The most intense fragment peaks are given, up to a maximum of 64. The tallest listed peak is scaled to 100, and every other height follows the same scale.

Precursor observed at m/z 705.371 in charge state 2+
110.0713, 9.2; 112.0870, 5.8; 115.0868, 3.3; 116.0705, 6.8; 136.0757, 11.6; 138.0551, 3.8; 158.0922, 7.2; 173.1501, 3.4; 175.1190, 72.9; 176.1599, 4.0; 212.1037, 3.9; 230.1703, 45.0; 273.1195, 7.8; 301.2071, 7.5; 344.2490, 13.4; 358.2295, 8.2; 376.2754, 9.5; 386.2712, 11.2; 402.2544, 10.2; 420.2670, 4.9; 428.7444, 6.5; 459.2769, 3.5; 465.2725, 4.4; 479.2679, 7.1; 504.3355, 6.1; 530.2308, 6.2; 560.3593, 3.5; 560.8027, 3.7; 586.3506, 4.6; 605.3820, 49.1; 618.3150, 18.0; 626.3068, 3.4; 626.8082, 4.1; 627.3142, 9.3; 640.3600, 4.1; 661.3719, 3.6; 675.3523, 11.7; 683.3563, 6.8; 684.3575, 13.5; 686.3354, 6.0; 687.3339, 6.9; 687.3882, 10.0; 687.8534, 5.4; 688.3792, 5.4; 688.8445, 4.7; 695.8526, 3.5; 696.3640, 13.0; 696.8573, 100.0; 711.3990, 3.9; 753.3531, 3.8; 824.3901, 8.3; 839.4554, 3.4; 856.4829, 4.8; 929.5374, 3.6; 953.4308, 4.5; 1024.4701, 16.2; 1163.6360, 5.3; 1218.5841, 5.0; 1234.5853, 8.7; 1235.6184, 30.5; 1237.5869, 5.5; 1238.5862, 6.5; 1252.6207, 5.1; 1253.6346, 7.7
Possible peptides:
1. [+229.1629]-RAEAAQTYDR, secure
Modifications: a TMT 6/10/11-plex tag on the N-terminus | Molecular formula: C56[13C]4H97N18[15N]O20 | Calculated monoisotopic mass: 1408.7262 Da | Matched intensity: 57% | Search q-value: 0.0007 | Order not fixed by the main ion series: A5-Q6
Explained peaks: imm R-NH3 at 112.0870 | imm Y at 136.0757 | y1-NH3 at 158.0922 | y1 at 175.1190 | intact tag at 230.1703 | y2-NH3 at 273.1195 | b1 at 386.2712 | b6 2+ at 428.7444 | b7 2+ at 479.2679 | b8 2+ at 560.8027 | b3 at 586.3506 | b9 2+ at 618.3150 | b4-NH3 at 640.3600 | precursor-H2O 2+ at 696.3640 | precursor-NH3 2+ at 696.8573 | b5-NH3 at 711.3990 | y6 at 753.3531 | y7 at 824.3901 | b6-NH3 at 839.4554 | b6 at 856.4829 | y8 at 953.4308 | y9 at 1024.4701 | b9-NH3 at 1218.5841 | b9 at 1235.6184

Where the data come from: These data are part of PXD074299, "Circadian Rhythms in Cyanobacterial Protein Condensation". Sample from Synechococcus elongatus PCC 7942 = FACHB-805. Conditions of this sample: strain: PCC 7942; time: dawn; extract: soluble supernatant fraction. Enzyme used for proteolysis: trypsin. Tandem mass spectra were obtained on Orbitrap Fusion Lumos by means of HCD fragmentation.